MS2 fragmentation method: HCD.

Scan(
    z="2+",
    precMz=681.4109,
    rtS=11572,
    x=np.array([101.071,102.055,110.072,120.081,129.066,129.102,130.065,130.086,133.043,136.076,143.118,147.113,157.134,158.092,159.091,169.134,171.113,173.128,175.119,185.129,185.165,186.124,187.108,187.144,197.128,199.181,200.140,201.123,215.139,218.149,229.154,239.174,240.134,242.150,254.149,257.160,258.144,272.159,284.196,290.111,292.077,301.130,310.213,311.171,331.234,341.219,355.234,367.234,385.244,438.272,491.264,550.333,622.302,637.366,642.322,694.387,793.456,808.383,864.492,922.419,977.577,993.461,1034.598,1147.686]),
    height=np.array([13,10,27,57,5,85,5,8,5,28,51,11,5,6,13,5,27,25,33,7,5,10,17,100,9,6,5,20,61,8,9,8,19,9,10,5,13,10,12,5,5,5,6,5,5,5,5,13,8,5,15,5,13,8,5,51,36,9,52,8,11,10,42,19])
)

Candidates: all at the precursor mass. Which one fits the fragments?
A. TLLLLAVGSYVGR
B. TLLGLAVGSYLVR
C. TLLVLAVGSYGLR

Option: B; peptide: TLLGLAVGSYLVR.

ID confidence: firm
Fragment ions:
ion	m/z
immonium Y	136.076
internal LG-CO	143.118
internal LA-CO	157.134
y1-NH3	158.092
internal LG	171.113
y1	175.119
internal LA	185.129
a2	187.144
b2-H2O	197.128
b2	215.139
internal GLA	242.150
y2-NH3	257.160
internal LLG	284.196
b3-H2O	310.213
internal GLAV	341.219
internal LGLA	355.234
b4-H2O	367.234
b4	385.244
y4	550.333
y5	637.366
y6	694.387
y7	793.456
y8	864.492
y9	977.577
y10	1034.598
y11	1147.686